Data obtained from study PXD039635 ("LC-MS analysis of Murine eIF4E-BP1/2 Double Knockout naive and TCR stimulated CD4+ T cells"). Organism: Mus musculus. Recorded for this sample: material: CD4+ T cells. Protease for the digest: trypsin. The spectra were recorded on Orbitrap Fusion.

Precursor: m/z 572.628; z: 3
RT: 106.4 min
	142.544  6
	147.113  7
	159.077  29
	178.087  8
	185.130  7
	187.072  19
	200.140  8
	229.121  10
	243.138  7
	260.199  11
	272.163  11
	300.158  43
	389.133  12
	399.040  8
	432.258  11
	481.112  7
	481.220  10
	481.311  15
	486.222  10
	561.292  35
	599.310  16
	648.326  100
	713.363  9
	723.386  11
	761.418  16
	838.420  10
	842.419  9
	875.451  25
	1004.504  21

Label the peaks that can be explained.
y1 147.113
y2 260.199
y5 561.292
y6 648.326
y7 761.418
y8 875.451
y9 1004.504
b2 187.072
b3 300.158
b6 599.310
a2 159.077
a3 272.163
internal-AI 185.130
internal-LD 229.121
internal-LE 243.138
internal-SGDE 389.133

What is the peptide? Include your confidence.
  DAILDALENLSGDELK: 99%

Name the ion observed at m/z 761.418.
At m/z 761.418 the ion is y7, which denotes the last 7 residues (LSGDELK), charge 1+.

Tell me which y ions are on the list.
y1, y2, y5, y6, y7, y8 and y9.